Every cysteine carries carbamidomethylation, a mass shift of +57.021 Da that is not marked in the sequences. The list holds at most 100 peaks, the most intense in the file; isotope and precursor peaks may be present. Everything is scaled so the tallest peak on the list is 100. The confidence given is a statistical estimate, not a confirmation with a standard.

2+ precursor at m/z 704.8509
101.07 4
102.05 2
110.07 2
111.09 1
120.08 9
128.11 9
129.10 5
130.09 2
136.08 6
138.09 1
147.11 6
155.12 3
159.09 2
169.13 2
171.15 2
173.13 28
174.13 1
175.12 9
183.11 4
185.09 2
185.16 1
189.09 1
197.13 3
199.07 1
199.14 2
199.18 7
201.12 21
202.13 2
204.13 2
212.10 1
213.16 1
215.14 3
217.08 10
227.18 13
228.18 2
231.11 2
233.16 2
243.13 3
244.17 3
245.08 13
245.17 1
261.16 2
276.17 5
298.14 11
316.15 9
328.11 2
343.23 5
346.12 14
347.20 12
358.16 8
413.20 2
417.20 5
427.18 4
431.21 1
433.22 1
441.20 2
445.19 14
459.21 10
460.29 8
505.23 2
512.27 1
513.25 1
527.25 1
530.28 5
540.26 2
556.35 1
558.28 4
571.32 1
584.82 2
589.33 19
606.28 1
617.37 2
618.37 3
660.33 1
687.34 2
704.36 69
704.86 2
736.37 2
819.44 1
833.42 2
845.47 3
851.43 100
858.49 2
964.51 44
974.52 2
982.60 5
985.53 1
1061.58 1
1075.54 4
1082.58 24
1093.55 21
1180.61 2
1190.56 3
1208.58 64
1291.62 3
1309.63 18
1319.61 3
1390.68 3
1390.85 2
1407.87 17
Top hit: VTDELFDEIATR, confident
Elemental formula: C61H97N15O23; Mass error: -0.7 ppm; Backbone bonds with an ion: 10 of 11; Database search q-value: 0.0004; Measured neutral mass: 1407.687 Da
Labelled peaks:
- 102.05: imm E
- 120.08: imm F
- 173.13: a2+
- 174.13: a2+ iso1
- 175.12: y1+
- 183.11: b2-H2O+
- 189.09: internal TD-CO
- 199.07: internal TD-H2O
- 201.12: b2+
- 202.13: b2+ iso1
- 215.14: internal EL-CO
- 217.08: internal TD
- 233.16: internal LF-CO
- 243.13: internal EL
- 245.08: internal DE
- 261.16: internal LF
- 276.17: y2+
- 298.14: b3-H2O+
- 316.15: b3+
- 328.11: internal TDE-H2O
- 346.12: internal TDE
- 347.20: y3+
- 358.16: internal DEL
- 417.20: a4+
- 427.18: b4-H2O+
- 445.19: b4+
- 459.21: internal TDEL
- 460.29: y4+
- 505.23: internal DELF
- 530.28: a5+
- 540.26: b5-H2O+
- 558.28: b5+
- 571.32: y5-H2O+
- 589.33: y5+
- 687.34: b6-H2O+
- 833.42: y7-H2O+
- 851.43: y7+
- 964.51: y8+
- 1075.54: y9-H2O+
- 1093.55: y9+
- 1190.56: y10-H2O+
- 1208.58: y10+
- 1291.62: y11-H2O+
- 1309.63: y11+

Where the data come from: The sample derives from Nicotiana benthamiana. Protease used: trypsin. Where isotope peaks gave a fragment's charge, it was converted to its singly charged m/z.